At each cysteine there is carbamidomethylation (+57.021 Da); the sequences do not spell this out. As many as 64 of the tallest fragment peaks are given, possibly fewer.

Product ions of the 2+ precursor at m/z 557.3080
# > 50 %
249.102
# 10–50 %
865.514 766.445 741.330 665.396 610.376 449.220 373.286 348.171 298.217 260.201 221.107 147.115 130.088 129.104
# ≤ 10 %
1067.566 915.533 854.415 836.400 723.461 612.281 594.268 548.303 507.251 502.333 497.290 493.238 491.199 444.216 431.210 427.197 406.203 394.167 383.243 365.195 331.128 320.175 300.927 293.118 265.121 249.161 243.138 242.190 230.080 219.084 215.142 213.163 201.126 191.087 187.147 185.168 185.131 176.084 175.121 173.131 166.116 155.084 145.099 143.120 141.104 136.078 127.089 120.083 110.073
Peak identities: 147.115 -> y1; 260.201 -> y2; 373.286 -> y3; 502.333 -> y4; 665.396 -> y5; 766.445 -> y6; 865.514 -> y7; 249.102 -> b2; 348.171 -> b3; 449.220 -> b4; 612.281 -> b5; 741.330 -> b6; 854.415 -> b7; 129.104 -> y1-H2O; 130.088 -> y1-NH3; 242.190 -> y2-H2O; 431.210 -> b4-H2O; 836.400 -> b7-H2O; 221.107 -> a2; 320.175 -> a3; 548.303 -> parent-H2O²⁺; 173.131 -> internal-VT-CO; 201.126 -> internal-VT; 215.142 -> internal-EI-CO; 243.138 -> internal-EI; 265.121 -> internal-TY; 293.118 -> internal-YE; 394.167 -> internal-TYE; 406.203 -> internal-YEI; 493.238 -> internal-VTYE; 507.251 -> internal-TYEI; 110.073 -> Imm-H; 136.078 -> Imm-Y
Candidates, best first:
#1 [Gln->pyro-Glu]-QHVTYEILK, confident, 99%
Elemental formula: C52H80N12O15 | Mass error: +13.3 ppm | Backbone bonds with an ion: 7 of 8 | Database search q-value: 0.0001 | Order taken from the database: Q1-H2

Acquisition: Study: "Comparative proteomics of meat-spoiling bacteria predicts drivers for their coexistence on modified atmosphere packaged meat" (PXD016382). Experimental condition: material: bacterial cells; medium: meat simulation medium; time: exponential growth phase. The peptides result from digestion with trypsin. Mass spectrometer Q Exactive HF-X, fragmentation HCD.